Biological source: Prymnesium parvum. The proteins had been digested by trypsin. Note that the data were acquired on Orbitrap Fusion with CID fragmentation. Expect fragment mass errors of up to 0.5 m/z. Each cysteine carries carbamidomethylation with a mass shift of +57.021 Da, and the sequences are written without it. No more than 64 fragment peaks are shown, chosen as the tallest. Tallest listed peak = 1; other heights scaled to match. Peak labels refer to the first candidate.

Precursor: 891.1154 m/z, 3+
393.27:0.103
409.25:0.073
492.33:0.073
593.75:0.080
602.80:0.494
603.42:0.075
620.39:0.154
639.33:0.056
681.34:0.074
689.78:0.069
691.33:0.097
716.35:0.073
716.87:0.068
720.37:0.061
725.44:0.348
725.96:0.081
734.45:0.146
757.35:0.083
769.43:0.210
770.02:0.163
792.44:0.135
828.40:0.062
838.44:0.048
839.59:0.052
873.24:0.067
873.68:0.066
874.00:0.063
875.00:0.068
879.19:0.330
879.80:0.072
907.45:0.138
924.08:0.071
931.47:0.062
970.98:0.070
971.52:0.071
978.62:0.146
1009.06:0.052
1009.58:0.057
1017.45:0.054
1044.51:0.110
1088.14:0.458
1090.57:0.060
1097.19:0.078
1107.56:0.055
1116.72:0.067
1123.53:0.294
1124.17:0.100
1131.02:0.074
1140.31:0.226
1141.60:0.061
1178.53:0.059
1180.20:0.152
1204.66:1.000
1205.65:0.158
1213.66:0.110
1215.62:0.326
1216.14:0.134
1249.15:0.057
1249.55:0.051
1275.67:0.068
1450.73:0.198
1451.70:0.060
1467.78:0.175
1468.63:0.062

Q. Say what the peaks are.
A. y3 393.27, b4-NH3 409.25, y4 492.33, y11^2+ 602.80, y5 620.39, b12-H2O^2+ 639.33, y6 691.33, b14-H2O^2+ 725.44, b14^2+ 734.45, y14^2+ 757.35, y7 792.44, b8-H2O 828.40, b16-H2O^2+ 838.44, y8 907.45, b18-H2O^2+ 931.47, y18^2+ 970.98, y9 978.62, y19^2+ 1044.51, y20^2+ 1088.14, y10 1107.56, y21^2+ 1123.53, b22^2+ 1140.31, b11-NH3 1141.60, y22^2+ 1180.20, y11 1204.66, y11 13C 1205.65, b23^2+ 1213.66, y23^2+ 1215.62, b24^2+ 1249.15, y12 1275.67, b14-NH3 1450.73, b14-NH3 13C 1451.70, b14 1467.78, b14 13C 1468.63

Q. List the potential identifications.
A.
1. QIALASFDQAIHTAPEADTAQVFAR (99%)

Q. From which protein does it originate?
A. Peptidase M3A/M3B catalytic domain-containing protein (AB1Y20_023478, A0AB34JGU1), residues 586 to 610.